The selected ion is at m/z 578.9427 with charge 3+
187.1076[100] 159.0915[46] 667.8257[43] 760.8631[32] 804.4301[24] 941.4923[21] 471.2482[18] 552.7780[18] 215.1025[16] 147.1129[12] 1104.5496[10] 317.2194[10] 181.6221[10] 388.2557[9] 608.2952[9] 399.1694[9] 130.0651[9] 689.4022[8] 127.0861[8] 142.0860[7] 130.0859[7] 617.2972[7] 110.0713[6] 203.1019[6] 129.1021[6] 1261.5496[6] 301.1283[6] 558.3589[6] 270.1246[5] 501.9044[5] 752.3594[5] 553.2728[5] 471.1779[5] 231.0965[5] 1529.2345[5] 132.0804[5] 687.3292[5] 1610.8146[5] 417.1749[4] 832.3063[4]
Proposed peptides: {"DVWTEYHDMGIAGIK": "99%"}
PTMs: none; Cleavages seen: 11 of 14; Observed mass: 1733.806 Da
Labelled peaks: 110.0713 imm(H); 129.1021 y1-H2O; 130.0859 y1-NH3; 147.1129 y1; 159.0915 imm(W); 187.1076 a2; 203.1019 int. TE-CO; 215.1025 b2; 231.0965 int. TE; 301.1283 int. YH; 317.2194 y3; 388.2557 y4; 399.1694 int. WTE-H2O; 417.1749 int. WTE; 471.2482 y9 2+; 552.7780 y10 2+; 558.3589 y6; 608.2952 y11-H2O 2+; 617.2972 y11 2+; 667.8257 y12 2+; 689.4022 y7; 760.8631 y13 2+; 804.4301 y8; 941.4923 y9; 1104.5496 y10

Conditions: This sample is of Arabidopsis thaliana origin. Conditions of this sample: genotype: DCS3 overexpression (HA tag); treatment: immunoprecipitation bait DCS3 (HA tag). Enzyme used for proteolysis: trypsin. MS/MS on Orbitrap Fusion, fragmentation by HCD.